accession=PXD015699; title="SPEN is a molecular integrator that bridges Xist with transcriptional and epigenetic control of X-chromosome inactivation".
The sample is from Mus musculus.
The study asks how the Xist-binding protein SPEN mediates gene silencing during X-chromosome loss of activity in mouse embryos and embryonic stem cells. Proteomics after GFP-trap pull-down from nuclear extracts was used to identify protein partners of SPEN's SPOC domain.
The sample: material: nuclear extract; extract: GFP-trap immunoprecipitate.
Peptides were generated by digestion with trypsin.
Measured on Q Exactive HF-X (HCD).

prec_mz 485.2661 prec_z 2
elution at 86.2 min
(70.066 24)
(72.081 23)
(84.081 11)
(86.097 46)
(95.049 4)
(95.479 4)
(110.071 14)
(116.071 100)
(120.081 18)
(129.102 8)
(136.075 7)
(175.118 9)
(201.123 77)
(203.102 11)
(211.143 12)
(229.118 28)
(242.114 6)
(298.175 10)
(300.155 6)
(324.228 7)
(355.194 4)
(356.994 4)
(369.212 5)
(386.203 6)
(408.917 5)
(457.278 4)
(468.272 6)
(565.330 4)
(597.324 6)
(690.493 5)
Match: DLASPLLGSP
Chance of being right: 99%
Modifications: none
Molecular formula: C43H72N10O15
Error: -0.2 ppm
Share of listed intensity explained: 73%
Cleavages seen: 5 of 9
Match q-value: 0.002
Source protein: G2/mitotic-specific cyclin-B2 (Ccnb2, P30276)
Location: 389-398
Observed mass: 968.518 Da
Matched peaks:
imm(P)	70.07
imm(L/I)	86.10
y1	116.07
a2	201.12
y2	203.10
internal PL	211.14
b2	229.12
y3-H2O	242.11
internal SPL	298.18
b3	300.16
internal PLL	324.23
y4-H2O	355.19
internal LASP	369.21
y6-H2O	565.33
b6	597.32